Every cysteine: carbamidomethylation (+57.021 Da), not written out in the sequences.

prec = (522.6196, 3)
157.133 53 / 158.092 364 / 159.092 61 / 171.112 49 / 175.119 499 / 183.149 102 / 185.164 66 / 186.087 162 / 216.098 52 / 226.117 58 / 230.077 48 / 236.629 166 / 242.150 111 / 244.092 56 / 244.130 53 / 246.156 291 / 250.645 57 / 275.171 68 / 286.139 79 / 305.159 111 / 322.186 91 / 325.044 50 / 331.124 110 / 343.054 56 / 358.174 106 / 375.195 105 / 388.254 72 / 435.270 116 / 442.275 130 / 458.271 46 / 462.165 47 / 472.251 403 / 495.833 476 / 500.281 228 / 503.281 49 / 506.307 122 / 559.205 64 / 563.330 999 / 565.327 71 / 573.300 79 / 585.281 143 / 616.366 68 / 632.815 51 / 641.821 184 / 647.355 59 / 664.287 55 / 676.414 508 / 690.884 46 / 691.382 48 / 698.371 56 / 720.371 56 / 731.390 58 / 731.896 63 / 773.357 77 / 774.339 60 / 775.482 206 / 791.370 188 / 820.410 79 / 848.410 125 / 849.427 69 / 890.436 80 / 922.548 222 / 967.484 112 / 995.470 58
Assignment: NATNDKFVIGALFR, 99%
Modified residues: none | Elemental formula: C71H112N20O20 | Precursor error: +0.5 ppm | Backbone bonds with an ion: 9 of 13 | Protein match: Lipoprotein, putative (SPO2738, Q5LPW1) | Location: 99-112 | Protein's organism: Ruegeria pomeroyi | Order taken from the database: N1-A2, T3-K6
What each peak is:
157.133 53 <?> / 158.092 364 <a(2)> / 159.092 61 <?> / 171.112 49 <internal-IG> / 175.119 499 <y(1)> / 183.149 102 <?> / 185.164 66 <?> / 186.087 162 <b(2)> / 216.098 52 <internal-TN> / 226.117 58 <?> / 230.077 48 <internal-ND> / 236.629 166 <?> / 242.150 111 <internal-IGA> / 244.092 56 <?> / 244.130 53 <internal-DK> / 246.156 291 <?> / 250.645 57 <?> / 275.171 68 <?> / 286.139 79 <?> / 305.159 111 <y(2)-NH3> / 322.186 91 <y(2)> / 325.044 50 <?> / 331.124 110 <internal-TND> / 343.054 56 <?> / 358.174 106 <internal-NDK> / 375.195 105 <?> / 388.254 72 <?> / 435.270 116 <y(3)> / 442.275 130 <?> / 458.271 46 <?> / 462.165 47 <?> / 472.251 403 <?> / 495.833 476 <?> / 500.281 228 <?> / 503.281 49 <?> / 506.307 122 <y(4)> / 559.205 64 <?> / 563.330 999 <y(5)> / 565.327 71 <?> / 573.300 79 <?> / 585.281 143 <?> / 616.366 68 <?> / 632.815 51 <?> / 641.821 184 <?> / 647.355 59 <?> / 664.287 55 <?> / 676.414 508 <y(6)> / 690.884 46 <y(12) 2+> / 691.382 48 <y(12) 2+ M+1> / 698.371 56 <?> / 720.371 56 <?> / 731.390 58 <?> / 731.896 63 <?> / 773.357 77 <b(7)-H2O> / 774.339 60 <b(7)-NH3> / 775.482 206 <y(7)> / 791.370 188 <b(7)> / 820.410 79 <?> / 848.410 125 <?> / 849.427 69 <?> / 890.436 80 <b(8)> / 922.548 222 <y(8)> / 967.484 112 <?> / 995.470 58 <?>

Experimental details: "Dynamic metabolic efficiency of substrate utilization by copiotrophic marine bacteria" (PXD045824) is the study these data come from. Species in the dataset: Alteromonas macleodii and Ruegeria pomeroyi DSS-3. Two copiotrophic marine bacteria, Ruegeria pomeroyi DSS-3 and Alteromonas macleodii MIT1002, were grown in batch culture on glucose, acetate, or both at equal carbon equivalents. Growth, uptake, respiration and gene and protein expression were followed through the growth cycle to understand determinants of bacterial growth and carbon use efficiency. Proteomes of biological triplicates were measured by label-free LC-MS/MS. Peptides were generated by digestion with trypsin. The peptides were measured on Orbitrap Fusion.